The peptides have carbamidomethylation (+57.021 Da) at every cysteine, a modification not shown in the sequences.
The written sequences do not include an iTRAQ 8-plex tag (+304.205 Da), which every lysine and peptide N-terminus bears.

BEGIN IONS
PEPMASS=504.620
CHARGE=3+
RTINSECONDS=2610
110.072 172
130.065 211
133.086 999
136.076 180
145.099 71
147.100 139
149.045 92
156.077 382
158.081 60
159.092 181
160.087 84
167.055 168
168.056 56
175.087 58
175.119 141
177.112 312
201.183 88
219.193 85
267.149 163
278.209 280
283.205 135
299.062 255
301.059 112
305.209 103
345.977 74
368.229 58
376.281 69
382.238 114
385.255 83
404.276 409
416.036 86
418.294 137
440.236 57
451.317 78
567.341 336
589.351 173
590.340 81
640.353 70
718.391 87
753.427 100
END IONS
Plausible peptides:
- VYVQEGFPLR 99%
Formula: C64[13C]7H110N17[15N]O18
Bond coverage: 6 of 9
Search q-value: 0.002
From protein: Putative serine proteinase inhibitor (C7M84_022165, A0A3R7QNE7)
Position in protein: 91-100
Organism: Penaeus vannamei
Measured neutral mass: 1510.838 Da
Residues whose order the peaks leave open: V3-Q4, G6-F7, P8-L9
Explained peaks: 175.119 [y1 +R]; 385.255 [y3 +PL]; 589.351 [y5 +GF]; 718.391 [y6 +E]; 404.276 [b1 +V]; 567.341 [b2 +Y]; 368.229 [y3-17]; 376.281 [a1]; 136.076 [Y immonium]

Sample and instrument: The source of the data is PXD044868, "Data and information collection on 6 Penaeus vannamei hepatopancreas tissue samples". The material is from Penaeus vannamei. Sample conditions: material: hepatopancreas; treatment: white spot syndrome virus infection; time: 12 h post infection. The proteins underwent trypsin digestion. Source instrument: Q Exactive HF.